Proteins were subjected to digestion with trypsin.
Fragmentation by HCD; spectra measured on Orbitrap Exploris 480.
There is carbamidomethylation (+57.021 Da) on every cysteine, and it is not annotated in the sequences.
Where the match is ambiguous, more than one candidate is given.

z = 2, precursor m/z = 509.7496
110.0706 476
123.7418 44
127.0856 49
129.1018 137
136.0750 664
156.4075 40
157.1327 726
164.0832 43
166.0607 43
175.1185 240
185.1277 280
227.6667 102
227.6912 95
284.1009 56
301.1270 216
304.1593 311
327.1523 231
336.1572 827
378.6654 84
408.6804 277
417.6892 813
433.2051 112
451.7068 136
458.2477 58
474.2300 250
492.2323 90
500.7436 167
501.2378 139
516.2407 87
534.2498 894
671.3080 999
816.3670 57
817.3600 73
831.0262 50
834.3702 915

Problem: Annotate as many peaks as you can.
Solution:
  110.07 immonium H
  136.08 immonium Y
  157.13 a2
  175.12 y1
  185.13 b2
  301.13 int(YH)
  304.16 y2
  327.15 y5-18(2+)
  336.16 y5(2+)
  408.68 y6-18(2+)
  417.69 y6(2+)
  433.21 y3
  474.23 y7(2+)
  500.74 prec-18(2+)
  501.24 prec-17(2+)
  516.24 y4-18
  534.25 y4
  671.31 y5
  816.37 y6-18
  834.37 y6

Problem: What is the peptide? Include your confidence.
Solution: ALYHTEER
Chance of being right: 99%
Next best: n/a

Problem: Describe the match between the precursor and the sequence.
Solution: The mass error is -3.2 ppm, as the calculated m/z is 509.7513.

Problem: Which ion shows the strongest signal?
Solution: m/z 671.3080 is y5: the last 5 residues (HTEER), charge 1+.

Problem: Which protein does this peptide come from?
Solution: Inorganic pyrophosphatase 2, mitochondrial (PPA2, Q9H2U2), residues 33 to 40.